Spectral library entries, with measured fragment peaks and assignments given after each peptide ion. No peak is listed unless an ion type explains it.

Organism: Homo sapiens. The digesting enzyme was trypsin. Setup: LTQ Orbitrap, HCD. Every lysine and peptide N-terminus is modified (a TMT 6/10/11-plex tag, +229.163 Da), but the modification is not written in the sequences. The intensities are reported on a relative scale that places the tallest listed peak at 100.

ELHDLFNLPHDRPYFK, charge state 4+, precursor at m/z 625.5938
110.0714 72 imm. H
120.0810 25 imm. F
136.0759 8 imm. Y
230.1706 42 cleaved tag
235.1195 7 int PH
253.0936 5 int HD
262.1192 4 int FN
305.1821 29 b3++
331.2173 3 a1
359.2135 17 b1
362.6956 100 b4++
376.2766 19 y1
397.8867 4 y7+++
419.2382 15 b5++
444.3023 5 a2
470.2859 13 y5++
472.2975 25 b2
492.7714 4 b6++
506.2471 3 int PHDR
506.3193 8 y2-NH3
523.3461 5 y2
527.7964 4 y6++
549.7936 5 b7++
587.8153 3 y7-NH3++
596.3235 7 y7++
609.3568 5 b3
636.3398 4 y8-NH3++
644.8548 38 y8++
686.4066 4 y3
701.3951 7 y9++
724.3845 18 b4
758.4180 8 y10++
783.4606 14 y4
831.9551 5 y11++
837.4721 4 b5
1037.5632 3 y6-NH3
Assignment confidence: firm